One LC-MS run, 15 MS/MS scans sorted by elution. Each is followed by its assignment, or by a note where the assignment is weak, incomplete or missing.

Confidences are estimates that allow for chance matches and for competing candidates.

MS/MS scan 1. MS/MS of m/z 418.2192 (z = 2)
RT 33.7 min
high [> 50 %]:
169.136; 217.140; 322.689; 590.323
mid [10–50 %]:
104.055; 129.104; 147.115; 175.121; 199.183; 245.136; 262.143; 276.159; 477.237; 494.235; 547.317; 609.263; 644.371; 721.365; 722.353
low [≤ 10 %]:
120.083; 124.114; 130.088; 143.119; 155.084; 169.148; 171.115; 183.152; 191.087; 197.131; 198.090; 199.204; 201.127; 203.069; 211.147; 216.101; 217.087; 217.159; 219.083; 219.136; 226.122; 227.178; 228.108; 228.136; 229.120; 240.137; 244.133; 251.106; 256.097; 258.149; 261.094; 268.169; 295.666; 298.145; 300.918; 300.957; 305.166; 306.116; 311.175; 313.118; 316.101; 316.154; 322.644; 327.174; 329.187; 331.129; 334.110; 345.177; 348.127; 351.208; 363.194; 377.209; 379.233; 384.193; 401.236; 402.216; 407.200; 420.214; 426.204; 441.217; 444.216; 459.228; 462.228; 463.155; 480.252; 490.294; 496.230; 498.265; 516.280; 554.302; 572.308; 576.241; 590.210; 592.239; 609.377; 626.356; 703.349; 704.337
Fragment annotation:
y1+	147.115
y2+	276.159
y3+	407.200
y4+	494.235
y5+	609.263
y6+	722.353
b2+	227.178
y1-H2O+	129.104
y1-NH3+	130.088
y2-H2O+	258.149
y5-NH3+	592.239
y6-H2O+	704.337
a2+	199.183
internal LDS-H2O	298.145
internal DSM-H2O	316.101
internal LDS	316.154
internal DSM	334.110
internal SME	348.127
internal DSME	463.155
M immonium	104.055
Potential peptides:
#1 LLDSMEK | good, 90%
Modifications: none
Mass error: +9.7 ppm

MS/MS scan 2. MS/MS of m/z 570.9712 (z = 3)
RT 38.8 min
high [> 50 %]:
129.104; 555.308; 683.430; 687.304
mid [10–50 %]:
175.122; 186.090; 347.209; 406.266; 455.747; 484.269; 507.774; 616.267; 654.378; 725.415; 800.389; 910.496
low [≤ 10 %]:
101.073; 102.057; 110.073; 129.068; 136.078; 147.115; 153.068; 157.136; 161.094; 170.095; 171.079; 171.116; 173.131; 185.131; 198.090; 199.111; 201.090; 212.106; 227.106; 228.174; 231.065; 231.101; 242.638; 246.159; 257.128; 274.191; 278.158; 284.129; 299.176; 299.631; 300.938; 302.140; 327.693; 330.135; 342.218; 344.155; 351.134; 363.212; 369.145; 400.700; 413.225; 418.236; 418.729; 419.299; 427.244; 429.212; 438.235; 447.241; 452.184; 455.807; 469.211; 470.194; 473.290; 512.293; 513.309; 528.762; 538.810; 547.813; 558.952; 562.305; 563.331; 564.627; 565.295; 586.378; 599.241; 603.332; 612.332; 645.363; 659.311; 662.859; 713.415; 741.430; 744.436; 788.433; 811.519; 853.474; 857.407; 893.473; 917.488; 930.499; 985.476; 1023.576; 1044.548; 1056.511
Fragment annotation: -
Potential peptides: not identified

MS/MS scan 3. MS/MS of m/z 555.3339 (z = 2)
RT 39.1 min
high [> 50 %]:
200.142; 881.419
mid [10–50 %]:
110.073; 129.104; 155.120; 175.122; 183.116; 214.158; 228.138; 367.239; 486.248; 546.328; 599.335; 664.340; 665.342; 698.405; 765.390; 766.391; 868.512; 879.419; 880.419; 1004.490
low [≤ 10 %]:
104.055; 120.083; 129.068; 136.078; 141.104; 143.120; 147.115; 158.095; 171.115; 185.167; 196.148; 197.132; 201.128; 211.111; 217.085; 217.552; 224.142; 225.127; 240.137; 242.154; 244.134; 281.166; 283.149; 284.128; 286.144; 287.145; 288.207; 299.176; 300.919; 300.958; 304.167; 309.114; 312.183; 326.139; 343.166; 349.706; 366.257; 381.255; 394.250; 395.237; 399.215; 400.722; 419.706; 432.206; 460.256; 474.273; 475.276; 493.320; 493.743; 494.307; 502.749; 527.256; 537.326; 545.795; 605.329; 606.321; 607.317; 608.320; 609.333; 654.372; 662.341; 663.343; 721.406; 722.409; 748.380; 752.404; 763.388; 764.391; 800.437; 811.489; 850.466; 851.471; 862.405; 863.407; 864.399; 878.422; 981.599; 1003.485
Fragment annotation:
y1+	175.122
y2+	312.183
y3+	399.215
y4+	486.248
y5+	599.335
y6+	698.405
y6++	349.706
y7+	811.489
y8+	868.512
y9+	981.599
b2+	242.154
b3+	299.176
y1-NH3+	158.095
b2-H2O+	224.142
b2-NH3+	225.127
b3-H2O+	281.166
b4-H2O+	394.250
b4-NH3+	395.237
b5-H2O+	493.320
b5-NH3+	494.307
a2+	214.158
precursor-H2O++	546.328
H immonium	110.073
Potential peptides:
#1 QLGIVLSSHR | firm, 99%
Modifications: none
Mass error: +16.2 ppm

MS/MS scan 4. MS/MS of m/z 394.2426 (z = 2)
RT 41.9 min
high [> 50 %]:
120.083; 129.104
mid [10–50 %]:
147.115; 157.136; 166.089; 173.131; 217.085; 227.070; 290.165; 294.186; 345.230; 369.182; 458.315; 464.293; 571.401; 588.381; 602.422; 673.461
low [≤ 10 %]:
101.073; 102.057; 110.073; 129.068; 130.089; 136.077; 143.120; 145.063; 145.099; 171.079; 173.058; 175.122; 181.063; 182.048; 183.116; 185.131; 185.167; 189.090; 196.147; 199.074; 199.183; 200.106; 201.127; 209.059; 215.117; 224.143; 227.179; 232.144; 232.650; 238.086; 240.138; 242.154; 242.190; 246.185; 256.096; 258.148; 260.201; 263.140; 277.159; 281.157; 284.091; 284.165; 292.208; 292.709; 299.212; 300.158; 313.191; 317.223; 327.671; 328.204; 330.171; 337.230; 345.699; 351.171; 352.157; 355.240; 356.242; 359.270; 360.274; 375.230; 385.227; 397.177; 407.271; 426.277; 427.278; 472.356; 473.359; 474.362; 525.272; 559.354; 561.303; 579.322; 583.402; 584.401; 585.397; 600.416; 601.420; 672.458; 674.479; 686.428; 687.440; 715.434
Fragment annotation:
y1+	175.122
y2+	232.144
y3+	345.230
y4+	458.315
y5+	571.401
y6+	686.428
b2+	217.085
b3+	330.171
y2-NH3+	215.117
y3-NH3+	328.204
b2-H2O+	199.074
a2+	189.090
Potential peptides:
#1 TDLLIGR | good, 90%
Modifications: none
Mass error: +13.6 ppm

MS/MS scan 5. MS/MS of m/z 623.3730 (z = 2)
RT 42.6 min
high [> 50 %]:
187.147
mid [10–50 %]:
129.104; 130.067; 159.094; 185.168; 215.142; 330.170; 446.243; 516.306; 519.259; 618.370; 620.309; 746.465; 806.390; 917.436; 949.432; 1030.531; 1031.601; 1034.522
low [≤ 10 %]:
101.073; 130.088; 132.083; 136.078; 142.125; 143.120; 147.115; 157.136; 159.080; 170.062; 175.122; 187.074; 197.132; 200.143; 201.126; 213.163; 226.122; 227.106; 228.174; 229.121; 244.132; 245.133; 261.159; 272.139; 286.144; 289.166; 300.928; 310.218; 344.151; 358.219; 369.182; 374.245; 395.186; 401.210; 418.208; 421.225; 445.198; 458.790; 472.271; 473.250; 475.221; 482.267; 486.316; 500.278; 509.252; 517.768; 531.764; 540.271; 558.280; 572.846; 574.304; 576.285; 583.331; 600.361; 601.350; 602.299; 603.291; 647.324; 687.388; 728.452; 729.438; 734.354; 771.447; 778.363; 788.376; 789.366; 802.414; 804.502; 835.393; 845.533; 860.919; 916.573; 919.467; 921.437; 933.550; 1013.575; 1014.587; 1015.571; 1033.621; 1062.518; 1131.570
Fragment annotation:
y1+	147.115
y2+	261.159
y3+	374.245
y5+	618.370
y6+	746.465
y7+	845.533
y8+	916.573
y8++	458.790
y9+	1031.601
y9++	516.306
y10++	572.846
b2+	215.142
b3+	330.170
b4+	401.210
b5+	500.278
y1-H2O+	129.104
y1-NH3+	130.088
y2-NH3+	244.132
y6-NH3+	729.438
b2-H2O+	197.132
b5-H2O+	482.267
a2+	187.147
internal DA-CO	159.080
internal DA	187.074
internal ID-CO	201.126
internal VK	228.174
internal ID	229.121
internal PF	245.133
internal DAV	286.144
internal PFL	358.219
internal KPFL	486.316
Potential peptides:
#1 TIDAVKPFLNK | firm, 99%
Modifications: none
Mass error: +14.9 ppm
Looks chimeric with: YTRPEMGNIWTTENR (3+), giving y1+ 175.122, y2+ 289.166, y3+ 418.208, b3+ 421.225, y4+ 519.259, y5+ 620.309, b5+ 647.324, b6+ 778.363, y6+ 806.390, b7+ 835.393, b8+ 949.432, b9+ 1062.518

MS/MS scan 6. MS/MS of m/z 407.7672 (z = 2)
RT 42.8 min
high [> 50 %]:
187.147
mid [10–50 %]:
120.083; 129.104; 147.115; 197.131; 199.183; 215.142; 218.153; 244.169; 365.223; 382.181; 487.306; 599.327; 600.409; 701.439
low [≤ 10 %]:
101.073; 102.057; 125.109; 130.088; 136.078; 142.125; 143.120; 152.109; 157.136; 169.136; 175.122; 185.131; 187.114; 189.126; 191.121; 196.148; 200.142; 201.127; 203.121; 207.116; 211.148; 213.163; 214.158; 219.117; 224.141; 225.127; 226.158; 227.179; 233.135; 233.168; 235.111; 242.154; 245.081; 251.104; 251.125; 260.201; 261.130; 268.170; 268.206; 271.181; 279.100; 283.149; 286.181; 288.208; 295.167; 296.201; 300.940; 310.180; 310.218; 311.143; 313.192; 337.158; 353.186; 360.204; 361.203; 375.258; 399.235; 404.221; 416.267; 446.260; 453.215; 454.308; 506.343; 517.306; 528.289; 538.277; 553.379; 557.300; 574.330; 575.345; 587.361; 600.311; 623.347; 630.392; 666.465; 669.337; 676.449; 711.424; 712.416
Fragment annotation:
y1+	175.122
y2+	288.208
y3+	416.267
y4+	487.306
y6+	701.439
b2+	215.142
y2-NH3+	271.181
b2-H2O+	197.131
b3-H2O+	310.218
a2+	187.147
internal IAQ	313.192
Q immonium	101.073
Potential peptides:
#1 LTIAQLR | good, 85%
#2 other | speculative, 15%
Modifications: none
Mass error: +15.5 ppm
Looks chimeric with: TLAYFAK (2+), giving y1+ 147.115, y2+ 218.153, b3+ 286.181, y3+ 365.223, y4+ 528.289, y5+ 599.327, y6+ 712.416

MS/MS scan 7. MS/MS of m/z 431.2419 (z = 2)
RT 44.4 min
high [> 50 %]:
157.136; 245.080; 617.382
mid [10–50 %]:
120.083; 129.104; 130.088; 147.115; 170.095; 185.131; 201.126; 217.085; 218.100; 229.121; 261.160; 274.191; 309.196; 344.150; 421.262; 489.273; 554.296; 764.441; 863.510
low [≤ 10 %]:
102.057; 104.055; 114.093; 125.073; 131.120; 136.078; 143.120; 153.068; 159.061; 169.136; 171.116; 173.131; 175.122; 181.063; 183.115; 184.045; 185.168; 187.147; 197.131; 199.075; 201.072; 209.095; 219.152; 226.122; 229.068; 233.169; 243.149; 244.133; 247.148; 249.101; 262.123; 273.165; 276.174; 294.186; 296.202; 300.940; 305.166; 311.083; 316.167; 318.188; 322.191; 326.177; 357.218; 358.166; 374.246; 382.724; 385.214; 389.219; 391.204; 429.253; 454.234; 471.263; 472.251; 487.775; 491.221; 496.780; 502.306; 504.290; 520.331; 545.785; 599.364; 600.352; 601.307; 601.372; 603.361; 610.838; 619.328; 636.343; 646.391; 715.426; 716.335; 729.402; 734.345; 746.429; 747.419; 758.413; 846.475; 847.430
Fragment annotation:
y1+	147.115
y2+	261.160
y3+	374.246
y5+	617.382
y5++	309.196
y1-H2O+	129.104
y1-NH3+	130.088
y2-H2O+	243.149
y2-NH3+	244.133
y3-NH3+	357.218
y5-NH3+	600.352
M immonium	104.055
Potential peptides:
#1 M[+15.9949]PSRLNK | tentative, 50%
#2 NKNMINK | speculative, 10%
#3 other | tentative, 40%
Different peptides fit this precursor.

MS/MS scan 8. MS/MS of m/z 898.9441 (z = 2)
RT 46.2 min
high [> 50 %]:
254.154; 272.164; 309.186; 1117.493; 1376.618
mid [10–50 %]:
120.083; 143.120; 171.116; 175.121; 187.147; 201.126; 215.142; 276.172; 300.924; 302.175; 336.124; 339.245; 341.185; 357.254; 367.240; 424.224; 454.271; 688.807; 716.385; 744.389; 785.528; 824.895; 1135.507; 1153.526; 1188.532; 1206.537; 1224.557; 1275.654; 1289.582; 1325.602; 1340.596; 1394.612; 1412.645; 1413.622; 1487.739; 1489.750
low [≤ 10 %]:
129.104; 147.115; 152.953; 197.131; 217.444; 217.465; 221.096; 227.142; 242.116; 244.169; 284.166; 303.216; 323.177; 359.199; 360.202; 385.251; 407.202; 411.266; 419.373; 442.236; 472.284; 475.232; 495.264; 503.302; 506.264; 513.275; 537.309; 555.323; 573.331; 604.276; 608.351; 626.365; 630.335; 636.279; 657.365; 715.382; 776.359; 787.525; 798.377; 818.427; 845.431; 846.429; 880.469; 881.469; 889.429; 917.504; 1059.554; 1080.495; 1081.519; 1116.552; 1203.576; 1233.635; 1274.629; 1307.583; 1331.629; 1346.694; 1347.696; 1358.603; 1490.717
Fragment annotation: -
Potential peptides: unknown

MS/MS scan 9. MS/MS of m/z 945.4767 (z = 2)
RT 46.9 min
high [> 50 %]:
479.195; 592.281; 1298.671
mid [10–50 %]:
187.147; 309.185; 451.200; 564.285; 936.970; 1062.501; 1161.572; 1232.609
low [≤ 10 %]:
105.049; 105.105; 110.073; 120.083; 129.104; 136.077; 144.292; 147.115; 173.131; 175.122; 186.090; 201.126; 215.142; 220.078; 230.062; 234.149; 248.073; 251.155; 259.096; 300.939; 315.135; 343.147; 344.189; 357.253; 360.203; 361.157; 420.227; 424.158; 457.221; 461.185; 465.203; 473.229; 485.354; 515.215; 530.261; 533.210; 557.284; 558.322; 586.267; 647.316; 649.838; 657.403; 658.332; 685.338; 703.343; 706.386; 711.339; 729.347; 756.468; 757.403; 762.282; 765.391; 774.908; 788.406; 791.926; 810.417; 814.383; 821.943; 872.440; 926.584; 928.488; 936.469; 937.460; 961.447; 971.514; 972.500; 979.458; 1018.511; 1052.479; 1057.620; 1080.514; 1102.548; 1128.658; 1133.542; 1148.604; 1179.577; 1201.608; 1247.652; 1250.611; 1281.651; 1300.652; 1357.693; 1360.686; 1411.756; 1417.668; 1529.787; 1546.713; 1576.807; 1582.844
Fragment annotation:
y1+	175.122
y4+	420.227
y5+	557.284
y6+	658.332
y7+	757.403
y8+	872.440
y9+	971.514
y10+	1102.548
y11+	1201.608
y12+	1298.671
y12++	649.838
y13+	1411.756
y13++	706.386
y14++	774.908
b4+	479.195
b5+	592.281
b7+	788.406
b9+	1018.511
b10+	1133.542
b11+	1232.609
y12-NH3+	1281.651
b4-H2O+	461.185
a4+	451.200
a5+	564.285
precursor-H2O++	936.469
precursor-NH3++	936.970
internal VT-CO	173.131
internal VT	201.126
internal HL	251.155
H immonium	110.073
Potential peptides:
#1 [-17.0265]-QETHLPVMVDVTHSTGR | firm, 99%
Modifications: cyclisation to pyroglutamate on the N-terminus
Mass error: +15.2 ppm

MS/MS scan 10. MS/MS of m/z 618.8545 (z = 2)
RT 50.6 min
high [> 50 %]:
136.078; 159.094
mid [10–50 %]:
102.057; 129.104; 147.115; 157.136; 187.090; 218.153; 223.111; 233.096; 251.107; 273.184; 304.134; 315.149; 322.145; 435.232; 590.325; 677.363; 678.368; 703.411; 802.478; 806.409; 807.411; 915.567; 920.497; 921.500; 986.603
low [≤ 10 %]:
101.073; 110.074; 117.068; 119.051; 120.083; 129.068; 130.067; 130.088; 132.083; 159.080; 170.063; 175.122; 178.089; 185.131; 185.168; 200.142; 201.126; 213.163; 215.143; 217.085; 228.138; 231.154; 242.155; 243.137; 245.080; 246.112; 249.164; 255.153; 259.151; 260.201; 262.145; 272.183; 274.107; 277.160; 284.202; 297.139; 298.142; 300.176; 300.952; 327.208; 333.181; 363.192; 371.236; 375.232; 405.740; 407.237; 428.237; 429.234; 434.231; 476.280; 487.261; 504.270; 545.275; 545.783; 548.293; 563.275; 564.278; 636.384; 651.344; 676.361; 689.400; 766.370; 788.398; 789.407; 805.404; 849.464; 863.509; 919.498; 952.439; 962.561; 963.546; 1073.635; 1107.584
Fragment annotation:
y1+	147.115
y2+	262.145
y3+	363.192
y4+	476.280
y5+	590.325
y6+	703.411
y7+	802.478
y8+	915.567
y9+	986.603
y10+	1073.635
b2+	251.107
b3+	322.145
b4+	435.232
y1-H2O+	129.104
y1-NH3+	130.088
b2-H2O+	233.096
b3-H2O+	304.134
a2+	223.111
a4+	407.237
internal AIV	284.202
internal VLN	327.208
internal SAIV	371.236
Y immonium	136.078
Potential peptides:
#1 YSAIVLNITDK | firm, 99%
Modifications: none
Mass error: +14.8 ppm
Looks chimeric with: DELKTALEGEDFEDIK (3+), giving b2+ 245.080, y2+ 260.201, y3+ 375.232, y5+ 651.344, y6+ 766.370, y8+ 952.439

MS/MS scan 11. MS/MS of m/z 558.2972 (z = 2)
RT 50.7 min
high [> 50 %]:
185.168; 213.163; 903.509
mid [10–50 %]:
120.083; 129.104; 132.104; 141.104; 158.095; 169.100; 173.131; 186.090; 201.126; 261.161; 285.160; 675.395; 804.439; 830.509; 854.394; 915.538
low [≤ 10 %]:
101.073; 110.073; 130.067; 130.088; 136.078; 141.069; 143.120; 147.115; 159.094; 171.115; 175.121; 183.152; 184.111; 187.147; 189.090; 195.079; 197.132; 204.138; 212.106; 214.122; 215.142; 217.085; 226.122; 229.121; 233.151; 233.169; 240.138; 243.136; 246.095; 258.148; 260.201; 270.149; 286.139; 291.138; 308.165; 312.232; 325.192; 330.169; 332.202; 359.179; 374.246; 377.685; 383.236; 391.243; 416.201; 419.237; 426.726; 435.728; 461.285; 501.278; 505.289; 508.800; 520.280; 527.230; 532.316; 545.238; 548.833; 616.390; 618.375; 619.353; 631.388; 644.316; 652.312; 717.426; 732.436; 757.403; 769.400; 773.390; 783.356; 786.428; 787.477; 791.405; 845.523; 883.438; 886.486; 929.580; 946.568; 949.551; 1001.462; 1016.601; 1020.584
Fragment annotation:
y1+	132.104
y2+	233.151
y6+	791.405
y8++	501.278
b2+	212.106
b3+	325.192
b7+	883.438
y2-H2O+	215.142
y3-H2O+	330.169
y6-H2O+	773.390
y7-H2O+	886.486
b2-NH3+	195.079
b3-NH3+	308.165
a2+	184.111
W immonium	159.094
Potential peptides:
#1 NPLKWEDTL | good, 90%
Modifications: none
Mass error: +12.5 ppm

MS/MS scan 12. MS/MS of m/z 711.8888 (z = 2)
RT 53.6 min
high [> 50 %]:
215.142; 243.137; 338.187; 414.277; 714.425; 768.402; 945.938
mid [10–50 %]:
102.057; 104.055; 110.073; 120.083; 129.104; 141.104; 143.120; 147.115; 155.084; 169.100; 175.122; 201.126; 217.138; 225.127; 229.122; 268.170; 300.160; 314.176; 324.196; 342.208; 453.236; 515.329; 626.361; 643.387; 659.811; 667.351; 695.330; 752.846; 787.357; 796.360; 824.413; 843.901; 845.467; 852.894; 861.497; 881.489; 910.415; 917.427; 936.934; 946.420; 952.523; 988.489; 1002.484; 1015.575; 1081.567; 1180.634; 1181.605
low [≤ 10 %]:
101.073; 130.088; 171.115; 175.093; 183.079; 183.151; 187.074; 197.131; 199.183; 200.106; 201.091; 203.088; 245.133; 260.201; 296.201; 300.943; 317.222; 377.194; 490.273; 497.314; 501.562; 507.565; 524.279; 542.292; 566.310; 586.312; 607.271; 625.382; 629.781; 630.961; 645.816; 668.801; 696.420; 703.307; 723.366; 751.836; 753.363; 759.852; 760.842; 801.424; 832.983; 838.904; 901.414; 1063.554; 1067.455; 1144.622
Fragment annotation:
y1+	175.122
y2+	338.187
y5+	667.351
y6+	768.402
y7+	881.489
y8+	952.523
y9+	1081.567
y10+	1180.634
b2+	243.137
b3+	342.208
b5+	542.292
y9-H2O+	1063.554
b2-H2O+	225.127
b3-H2O+	324.196
b5-H2O+	524.279
a1+	102.057
a2+	215.142
internal VEA	300.160
internal EAL	314.176
Potential peptides:
#1 ELVEALTTIDYR | firm, 99%
Modifications: none
Mass error: +16.0 ppm

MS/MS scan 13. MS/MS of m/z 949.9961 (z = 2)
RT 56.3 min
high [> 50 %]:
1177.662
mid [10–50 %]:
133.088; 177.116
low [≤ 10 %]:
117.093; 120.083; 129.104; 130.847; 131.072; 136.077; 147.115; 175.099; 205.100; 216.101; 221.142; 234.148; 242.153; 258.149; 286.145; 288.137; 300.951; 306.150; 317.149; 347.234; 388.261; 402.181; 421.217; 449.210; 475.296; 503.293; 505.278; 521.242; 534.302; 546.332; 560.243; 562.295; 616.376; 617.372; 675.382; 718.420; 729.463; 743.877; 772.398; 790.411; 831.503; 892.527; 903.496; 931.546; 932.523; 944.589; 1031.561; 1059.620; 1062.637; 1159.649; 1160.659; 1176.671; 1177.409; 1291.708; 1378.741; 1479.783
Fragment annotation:
y1+	147.115
y2+	234.148
y3+	347.234
y4+	475.296
y5+	546.332
y6+	617.372
y7+	718.420
y8+	831.503
y9+	944.589
y10+	1059.620
y11+	1160.659
y12+	1291.708
y13+	1378.741
y14+	1479.783
b2+	205.100
b3+	306.150
b5+	521.242
y1-H2O+	129.104
b3-H2O+	288.137
b4-H2O+	402.181
F immonium	120.083
Potential peptides:
#1 GFTNTSMTDIITAAQISK | firm, 99%
Modifications: none
Mass error: +16.9 ppm

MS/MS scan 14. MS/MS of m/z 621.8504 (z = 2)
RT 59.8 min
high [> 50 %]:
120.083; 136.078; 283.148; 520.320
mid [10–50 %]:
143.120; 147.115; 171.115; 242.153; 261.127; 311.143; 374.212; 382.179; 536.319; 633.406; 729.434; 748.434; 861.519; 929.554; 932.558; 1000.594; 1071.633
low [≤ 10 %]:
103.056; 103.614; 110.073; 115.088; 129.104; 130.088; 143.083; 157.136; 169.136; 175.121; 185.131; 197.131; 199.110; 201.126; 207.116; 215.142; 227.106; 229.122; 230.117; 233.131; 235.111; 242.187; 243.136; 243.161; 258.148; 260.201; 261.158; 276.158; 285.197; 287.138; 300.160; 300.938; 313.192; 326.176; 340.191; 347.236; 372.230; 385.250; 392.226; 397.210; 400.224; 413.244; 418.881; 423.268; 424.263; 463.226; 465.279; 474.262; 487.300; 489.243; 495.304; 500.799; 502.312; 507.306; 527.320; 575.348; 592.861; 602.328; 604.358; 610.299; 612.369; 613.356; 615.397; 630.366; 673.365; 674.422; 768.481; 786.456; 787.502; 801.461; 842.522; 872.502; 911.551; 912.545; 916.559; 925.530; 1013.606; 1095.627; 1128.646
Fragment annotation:
y1+	147.115
y2+	260.201
y3+	423.268
y4+	520.320
y5+	633.406
y6+	748.434
y7+	861.519
y8+	932.558
y9+	1095.627
b2+	311.143
b3+	382.179
b5+	610.299
y1-H2O+	129.104
y1-NH3+	130.088
y4-H2O+	502.312
a2+	283.148
internal AL-CO	157.136
internal AL	185.131
internal LD-CO	201.126
internal YA-CO	207.116
internal LD	229.122
internal PY-CO	233.131
internal YA	235.111
internal PY	261.127
internal ALD	300.160
internal DIP	326.176
internal IPY	374.212
internal ALDI	413.244
internal YALD	463.226
internal IPYL	487.300
internal DIPY	489.243
F immonium	120.083
Y immonium	136.078
Potential peptides:
#1 FYALDIPYLK | firm, 99%
Modifications: none
Mass error: +13.4 ppm

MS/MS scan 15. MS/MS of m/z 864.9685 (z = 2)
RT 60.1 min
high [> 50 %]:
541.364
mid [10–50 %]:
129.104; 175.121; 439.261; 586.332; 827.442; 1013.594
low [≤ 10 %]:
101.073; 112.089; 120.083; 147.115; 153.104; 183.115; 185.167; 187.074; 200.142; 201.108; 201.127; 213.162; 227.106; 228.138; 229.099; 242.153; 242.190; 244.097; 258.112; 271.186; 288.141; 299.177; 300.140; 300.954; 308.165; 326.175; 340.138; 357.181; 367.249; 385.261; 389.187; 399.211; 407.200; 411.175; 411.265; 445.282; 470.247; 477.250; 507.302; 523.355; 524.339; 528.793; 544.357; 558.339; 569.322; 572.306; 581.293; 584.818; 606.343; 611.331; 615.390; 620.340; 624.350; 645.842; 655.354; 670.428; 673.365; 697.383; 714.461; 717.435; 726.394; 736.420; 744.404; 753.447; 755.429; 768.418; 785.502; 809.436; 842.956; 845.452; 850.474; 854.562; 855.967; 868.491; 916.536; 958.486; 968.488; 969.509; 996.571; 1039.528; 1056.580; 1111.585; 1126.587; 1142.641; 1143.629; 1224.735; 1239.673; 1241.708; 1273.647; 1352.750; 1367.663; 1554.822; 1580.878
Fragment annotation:
y1+	175.121
y4+	541.364
y6+	753.447
y9+	1056.580
y9++	528.793
y10++	572.306
y11++	645.842
b3+	326.175
b4+	439.261
b5+	586.332
b6+	673.365
b7+	744.404
b8+	845.452
b14+	1554.822
y4-H2O+	523.355
y4-NH3+	524.339
y6-NH3+	736.420
y10-NH3+	1126.587
y11-NH3+	1273.647
b3-H2O+	308.165
b6-H2O+	655.354
b7-H2O+	726.394
b8-H2O+	827.442
b9-H2O+	958.486
a4+	411.265
a5+	558.339
precursor-H2O++	855.967
internal PIR	367.249
internal FSAT	407.200
Q immonium	101.073
R-NH3 immonium	112.089
F immonium	120.083
Potential peptides:
#1 [-17.0265]-QTLLFSATMPDPIRR | firm, 99%
Modifications: cyclisation to pyroglutamate on the N-terminus
Mass error: +11.3 ppm

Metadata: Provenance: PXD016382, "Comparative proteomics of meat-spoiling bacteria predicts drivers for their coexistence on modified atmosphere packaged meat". Sample conditions: material: bacterial cells; medium: meat simulation medium; time: exponential growth phase. The proteins were cleaved with trypsin. MS/MS on Q Exactive HF-X, fragmentation by HCD.